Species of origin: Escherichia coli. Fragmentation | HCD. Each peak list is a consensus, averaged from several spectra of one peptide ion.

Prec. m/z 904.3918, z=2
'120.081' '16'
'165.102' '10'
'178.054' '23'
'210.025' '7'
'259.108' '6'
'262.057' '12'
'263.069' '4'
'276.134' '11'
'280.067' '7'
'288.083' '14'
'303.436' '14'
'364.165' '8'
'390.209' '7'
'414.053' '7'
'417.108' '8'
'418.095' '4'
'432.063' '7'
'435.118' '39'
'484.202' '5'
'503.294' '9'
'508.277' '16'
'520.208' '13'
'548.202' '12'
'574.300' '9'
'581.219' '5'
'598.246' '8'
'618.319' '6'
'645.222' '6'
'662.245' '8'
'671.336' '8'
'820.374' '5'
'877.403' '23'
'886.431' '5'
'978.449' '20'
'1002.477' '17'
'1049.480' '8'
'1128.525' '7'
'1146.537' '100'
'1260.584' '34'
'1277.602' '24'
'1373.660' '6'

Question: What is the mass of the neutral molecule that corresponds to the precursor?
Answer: 1806.769 Da, which is the difference m/z − 1.00728 multiplied by 2.

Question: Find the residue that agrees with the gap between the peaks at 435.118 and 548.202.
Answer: The residue mass of leucine or isoleucine (L/I) is 113.084, which matches the gap of 113.084.

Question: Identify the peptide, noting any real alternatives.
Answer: DGDM(ox)INPATGSDDLGGTR
Match confidence: confident, 99%

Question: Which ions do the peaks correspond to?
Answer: {"263.069": "int DM(ox)", "288.083": "b(3)", "390.209": "y(4)", "417.108": "b(4)-18", "435.118": "b(4)", "484.202": "b(5)-64", "503.294": "y(5)", "520.208": "a(5)", "548.202": "b(5)", "598.246": "b(6)-64", "618.319": "y(6)", "645.222": "b(6)-17", "662.245": "b(6)", "820.374": "y(8)", "877.403": "y(9)", "978.449": "y(10)", "1049.480": "y(11)", "1128.525": "y(12)-18", "1146.537": "y(12)", "1260.584": "y(13)", "1373.660": "y(14)"}